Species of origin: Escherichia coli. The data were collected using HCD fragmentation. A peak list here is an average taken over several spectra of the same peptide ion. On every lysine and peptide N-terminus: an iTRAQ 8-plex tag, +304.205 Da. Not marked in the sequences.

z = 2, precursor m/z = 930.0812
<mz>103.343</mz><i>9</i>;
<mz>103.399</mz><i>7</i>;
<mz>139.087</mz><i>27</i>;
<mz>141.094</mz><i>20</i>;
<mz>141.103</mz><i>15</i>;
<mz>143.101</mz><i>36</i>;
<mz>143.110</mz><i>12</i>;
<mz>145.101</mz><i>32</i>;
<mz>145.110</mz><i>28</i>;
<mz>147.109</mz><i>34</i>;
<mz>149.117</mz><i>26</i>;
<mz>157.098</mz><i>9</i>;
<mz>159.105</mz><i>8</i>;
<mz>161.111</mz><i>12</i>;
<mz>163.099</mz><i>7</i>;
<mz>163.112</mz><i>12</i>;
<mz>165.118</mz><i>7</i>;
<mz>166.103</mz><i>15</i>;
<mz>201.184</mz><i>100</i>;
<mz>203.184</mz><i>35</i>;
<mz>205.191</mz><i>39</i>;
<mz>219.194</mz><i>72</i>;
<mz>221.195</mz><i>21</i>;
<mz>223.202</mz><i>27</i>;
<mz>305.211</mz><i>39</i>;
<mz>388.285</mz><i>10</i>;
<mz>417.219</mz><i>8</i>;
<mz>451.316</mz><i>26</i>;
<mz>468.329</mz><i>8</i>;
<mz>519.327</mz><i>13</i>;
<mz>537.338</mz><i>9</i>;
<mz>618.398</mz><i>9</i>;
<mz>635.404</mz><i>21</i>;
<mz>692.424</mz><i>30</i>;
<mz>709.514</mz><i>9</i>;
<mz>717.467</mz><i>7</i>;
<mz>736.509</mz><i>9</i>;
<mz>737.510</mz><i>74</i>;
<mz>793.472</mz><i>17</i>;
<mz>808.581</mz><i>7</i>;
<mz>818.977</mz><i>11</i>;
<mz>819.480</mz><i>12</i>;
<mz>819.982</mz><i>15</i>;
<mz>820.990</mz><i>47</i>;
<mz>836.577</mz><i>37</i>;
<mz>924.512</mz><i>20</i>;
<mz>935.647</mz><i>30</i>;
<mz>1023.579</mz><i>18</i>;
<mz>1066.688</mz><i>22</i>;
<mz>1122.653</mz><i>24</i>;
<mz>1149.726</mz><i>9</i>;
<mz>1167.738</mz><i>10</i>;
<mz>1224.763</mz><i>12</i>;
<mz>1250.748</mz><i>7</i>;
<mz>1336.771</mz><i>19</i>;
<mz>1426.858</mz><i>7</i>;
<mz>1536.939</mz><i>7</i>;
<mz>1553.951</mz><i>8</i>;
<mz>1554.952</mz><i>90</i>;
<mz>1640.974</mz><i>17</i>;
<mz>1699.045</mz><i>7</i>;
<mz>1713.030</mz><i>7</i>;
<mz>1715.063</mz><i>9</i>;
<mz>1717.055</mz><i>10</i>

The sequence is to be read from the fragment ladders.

Precursor neutral mass is 1858.148 Da (m/z 930.0812, charge state 2+).

y-ion series, C-terminus onward, starting at 19.018 (water plus a proton):
y1 451.316: +432.298 = K(+304.21)
y3 635.404: +184.088 = perhaps P + S (order unknown)
y4 692.424: +57.020 = G
y5 793.472: +101.048 = T
y6 924.512: +131.040 = M
y7 1023.579: +99.067 = V
y8 1122.653: +99.074 = V
Mass difference, last y ion to MH+: 736.50 = K(+304.21) with the terminal +304.21

The b ladder begins at 1.007 (a proton) and is read from the N-terminus:
b1 737.510: +736.503 = K(+304.21) with the terminal +304.21
b2 836.577: +99.067 = V
b3 935.647: +99.070 = V
b4 1066.688: +131.041 = M
b5 1167.738: +101.050 = T
b6 1224.763: +57.025 = G
The whole peptide (MH+ - H2O) lies 616.38 above the last b ion, matching a gap, not read here

Together the steps give KVVMTG{184.088}K, with each open stretch written as its mass.

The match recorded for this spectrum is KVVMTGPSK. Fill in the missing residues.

Gap 184.088 -> PS (184.085)
Whole peptide: calculated 1858.148 Da, measured 1858.148.

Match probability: 99%
Ion assignments:
intact tag 305.211
y1 451.316
y3 635.404
y4 692.424
a1 709.514
b1 737.510
y5 793.472
a2 808.581
b2 836.577
y6 924.512
b3 935.647
y7 1023.579
b4 1066.688
y8 1122.653
b5-H2O 1149.726
b5 1167.738
b6 1224.763